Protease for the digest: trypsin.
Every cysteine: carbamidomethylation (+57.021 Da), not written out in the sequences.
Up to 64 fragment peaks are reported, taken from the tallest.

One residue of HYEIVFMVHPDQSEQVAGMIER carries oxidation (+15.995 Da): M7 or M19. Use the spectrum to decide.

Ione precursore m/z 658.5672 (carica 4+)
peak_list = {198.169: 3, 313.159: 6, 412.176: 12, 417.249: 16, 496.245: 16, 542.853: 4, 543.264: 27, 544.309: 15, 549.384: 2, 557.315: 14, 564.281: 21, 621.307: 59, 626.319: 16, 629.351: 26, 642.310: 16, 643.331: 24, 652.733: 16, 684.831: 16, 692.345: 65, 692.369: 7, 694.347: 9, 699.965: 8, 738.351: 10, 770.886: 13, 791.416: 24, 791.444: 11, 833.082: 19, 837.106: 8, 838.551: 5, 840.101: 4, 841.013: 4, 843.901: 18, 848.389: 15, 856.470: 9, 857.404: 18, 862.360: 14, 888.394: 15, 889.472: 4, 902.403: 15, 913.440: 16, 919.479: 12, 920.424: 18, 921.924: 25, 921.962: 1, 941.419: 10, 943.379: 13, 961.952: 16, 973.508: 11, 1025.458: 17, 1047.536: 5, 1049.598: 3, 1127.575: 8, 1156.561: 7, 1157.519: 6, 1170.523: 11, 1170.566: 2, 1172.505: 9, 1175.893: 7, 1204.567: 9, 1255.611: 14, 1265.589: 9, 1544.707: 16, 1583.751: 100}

Result: site M19, HYEIVFMVHPDQSEQVAGM[Oxidation]IER. The fragment evidence, y5 at 621.307, y6 at 692.345 and b13 at 1583.751, agrees with M19 but not with M7.

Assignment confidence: almost certain, 99%
Ions assigned: 417.249 y3, 543.264 b4, 564.281 y4, 621.307 y5, 684.831 b11++, 692.345 y6, 738.351 y13++, 791.416 y7, 848.389 b14-NH3++, 919.479 y8, 920.424 b7, 921.924 y16++, 961.952 b16-NH3++, 1025.458 b18-H2O++, 1156.561 b9, 1583.751 b13